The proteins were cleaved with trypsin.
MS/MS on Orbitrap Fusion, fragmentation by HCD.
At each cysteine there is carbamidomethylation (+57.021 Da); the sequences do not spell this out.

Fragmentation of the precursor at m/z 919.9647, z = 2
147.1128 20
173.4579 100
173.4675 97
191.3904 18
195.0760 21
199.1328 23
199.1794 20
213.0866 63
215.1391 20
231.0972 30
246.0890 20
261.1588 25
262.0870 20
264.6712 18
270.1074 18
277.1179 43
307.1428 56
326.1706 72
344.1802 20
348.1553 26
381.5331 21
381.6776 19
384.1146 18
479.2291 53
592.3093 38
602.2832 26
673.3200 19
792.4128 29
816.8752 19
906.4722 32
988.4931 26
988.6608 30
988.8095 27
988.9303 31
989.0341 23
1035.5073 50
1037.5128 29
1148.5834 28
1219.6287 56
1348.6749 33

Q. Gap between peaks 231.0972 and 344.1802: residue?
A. The spacing comes out at 113.0830. That corresponds to leucine or isoleucine (L/I), residue mass 113.0841.

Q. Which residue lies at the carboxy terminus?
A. Lysine [K].

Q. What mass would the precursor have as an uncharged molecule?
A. Computed: 1837.915 Da. Method: (m/z − 1.00728) × 2.

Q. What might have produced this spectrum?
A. ETLFEAIENSLLTACK (very strong)

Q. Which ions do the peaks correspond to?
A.
* 147.1128 = y1
* 213.0866 = b2-H2O
* 215.1391 = int(TL)
* 231.0972 = b2
* 261.1588 = int(LF)
* 277.1179 = int(FE)
* 307.1428 = y2
* 326.1706 = b3-H2O
* 344.1802 = b3
* 348.1553 = int(FEA)
* 479.2291 = y4
* 592.3093 = y5
* 602.2832 = b5-H2O
* 673.3200 = b6-H2O
* 792.4128 = y7
* 906.4722 = y8
* 1035.5073 = y9
* 1148.5834 = y10
* 1219.6287 = y11
* 1348.6749 = y12

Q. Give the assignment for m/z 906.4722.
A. At m/z 906.4722: y8, corresponding to the last 8 residues (NSLLTACK), charge 1+.